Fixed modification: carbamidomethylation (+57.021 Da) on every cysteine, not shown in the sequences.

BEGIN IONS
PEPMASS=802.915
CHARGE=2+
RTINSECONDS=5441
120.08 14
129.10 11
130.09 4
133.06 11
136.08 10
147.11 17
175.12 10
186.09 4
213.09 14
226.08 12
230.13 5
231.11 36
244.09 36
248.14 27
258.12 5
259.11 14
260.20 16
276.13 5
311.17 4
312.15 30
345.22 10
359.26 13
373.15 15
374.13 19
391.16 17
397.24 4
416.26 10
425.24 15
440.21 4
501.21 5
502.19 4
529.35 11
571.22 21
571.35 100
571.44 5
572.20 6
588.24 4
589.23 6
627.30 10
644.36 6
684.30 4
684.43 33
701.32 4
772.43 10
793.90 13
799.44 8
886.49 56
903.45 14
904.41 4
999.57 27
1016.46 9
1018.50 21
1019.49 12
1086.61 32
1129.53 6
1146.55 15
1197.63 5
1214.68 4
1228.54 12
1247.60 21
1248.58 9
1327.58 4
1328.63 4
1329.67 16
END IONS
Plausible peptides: {"QFDQSISDIPDVLK": "very strong"}
Mods: none; Chemical formula: C71H113N17O25; Monoisotopic mass: 1603.8094 Da; Intensity explained: 62%; Bond coverage: 10 of 13; Source protein: Aminotransferase (IGS65_007805, A0AAX1K1Z3); Protein's organism: Streptococcus mutans; Observed mass: 1603.815 Da; Residues the ladder does not order: Q1-F2, S7-D8, P10-D11
Assigned peaks:
m/z 120.08: imm. F
m/z 129.10: y1-H2O
m/z 130.09: y1-NH3
m/z 147.11: y1
m/z 213.09: PD internal
m/z 248.14: a2
m/z 258.12: b2-H2O
m/z 259.11: b2-NH3
m/z 260.20: y2
m/z 276.13: b2
m/z 312.15: PDV internal
m/z 359.26: y3
m/z 373.15: b3-H2O
m/z 374.13: b3-NH3
m/z 391.16: b3
m/z 425.24: IPDV internal
m/z 501.21: b4-H2O
m/z 502.19: b4-NH3
m/z 571.35: y5
m/z 588.24: b5-H2O
m/z 589.23: b5-NH3
m/z 684.43: y6
m/z 701.32: b6-H2O
m/z 793.90: parent-H2O++
m/z 886.49: y8
m/z 999.57: y9
m/z 1016.46: b9-H2O
m/z 1086.61: y10
m/z 1197.63: y11-NH3
m/z 1214.68: y11
m/z 1228.54: b11-H2O
m/z 1329.67: y12
Probable co-eluting peptide: ENLTQDMQDIAGLR (2+), giving y1 175.12, b2 244.09, y3 345.22, y4 416.26, y5 529.35, y9 1018.50, y10 1146.55, y11 1247.60

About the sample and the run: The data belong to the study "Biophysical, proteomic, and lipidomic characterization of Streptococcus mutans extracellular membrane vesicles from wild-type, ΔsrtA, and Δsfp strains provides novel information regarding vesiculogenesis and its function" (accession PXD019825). The sample was taken from Streptococcus mutans serotype C. Conditions of this sample: material: cytoplasmic membrane; medium: Terleckyj defined medium; genotype: sfp deletion. enzyme=trypsin. Run on Q Exactive HF.